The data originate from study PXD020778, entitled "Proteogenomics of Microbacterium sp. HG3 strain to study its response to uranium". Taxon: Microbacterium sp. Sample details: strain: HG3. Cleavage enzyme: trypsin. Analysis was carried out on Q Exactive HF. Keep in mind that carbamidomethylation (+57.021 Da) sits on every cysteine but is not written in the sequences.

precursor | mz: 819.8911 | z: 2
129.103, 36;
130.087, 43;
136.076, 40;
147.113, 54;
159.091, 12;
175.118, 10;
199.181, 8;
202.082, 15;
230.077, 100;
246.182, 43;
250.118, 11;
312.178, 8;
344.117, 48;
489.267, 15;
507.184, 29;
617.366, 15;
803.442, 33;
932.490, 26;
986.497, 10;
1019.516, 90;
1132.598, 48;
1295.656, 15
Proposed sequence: NDNYLSEWKNEVK
Match confidence: very strong, 99%
PTMs: none; Formula: C72H107N19O25; Monoisotopic mass: 1637.7686 Da; Precursor mass error: -0.6 ppm; Neutral mass: 1637.768 Da; Residues whose order the peaks leave open: N1-D2, N10-E11
Peak labels: 230.077 = b2, 1019.516 = y8, 147.113 = y1, 344.117 = b3, 1132.598 = y9, 246.182 = y2, 130.087 = y1-NH3, 136.076 = immonium Y, 129.103 = y1-H2O, 803.442 = y6, 507.184 = b4, 932.490 = y7, 617.366 = y5, 1295.656 = y10, 489.267 = y4, 202.082 = a2, 159.091 = immonium W